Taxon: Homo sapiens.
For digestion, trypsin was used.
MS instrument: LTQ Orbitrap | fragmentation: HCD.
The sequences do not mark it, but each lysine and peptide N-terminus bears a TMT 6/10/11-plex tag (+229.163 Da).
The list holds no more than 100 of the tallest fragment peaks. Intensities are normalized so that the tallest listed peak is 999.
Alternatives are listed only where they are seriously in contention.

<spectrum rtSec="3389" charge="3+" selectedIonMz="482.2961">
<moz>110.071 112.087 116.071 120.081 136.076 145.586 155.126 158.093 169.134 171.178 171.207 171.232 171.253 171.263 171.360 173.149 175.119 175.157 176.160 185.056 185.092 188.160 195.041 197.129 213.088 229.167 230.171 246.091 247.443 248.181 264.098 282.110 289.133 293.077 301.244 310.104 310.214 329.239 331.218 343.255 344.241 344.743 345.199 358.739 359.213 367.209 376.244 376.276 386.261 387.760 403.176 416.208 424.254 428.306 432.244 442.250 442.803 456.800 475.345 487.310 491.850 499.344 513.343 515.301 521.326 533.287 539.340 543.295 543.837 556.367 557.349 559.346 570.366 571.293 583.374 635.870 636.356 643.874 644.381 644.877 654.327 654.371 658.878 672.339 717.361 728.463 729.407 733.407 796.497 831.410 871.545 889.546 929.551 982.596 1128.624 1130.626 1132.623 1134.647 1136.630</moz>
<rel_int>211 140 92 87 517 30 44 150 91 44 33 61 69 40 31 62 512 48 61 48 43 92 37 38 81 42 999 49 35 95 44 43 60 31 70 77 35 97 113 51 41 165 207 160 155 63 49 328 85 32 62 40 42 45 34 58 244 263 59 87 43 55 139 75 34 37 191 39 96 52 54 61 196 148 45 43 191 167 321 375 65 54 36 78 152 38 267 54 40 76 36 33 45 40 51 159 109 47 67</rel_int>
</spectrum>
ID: EKPVLNMR - near certain, 98%
PTMs: only the fixed ones
Intensity explained: 33%
Bonds covered: 6 of 7
Organism: Homo sapiens
Neutral mass: 1443.866 Da
Annotated peaks: 112.087 is imm R-NH3; 158.093 is y1-NH3; 175.119 is y1; 230.171 is whole tag; 289.133 is y2-NH3; 310.214 is PVL internal; 331.218 is a1; 358.739 is b2 2+; 359.213 is b1; 403.176 is y3-NH3; 424.254 is PVLN internal; 456.800 is b4 2+; 513.343 is b5 2+; 533.287 is y4; 543.837 is y7 2+; 570.366 is b6 2+; 729.407 is y6; 796.497 is b3-NH3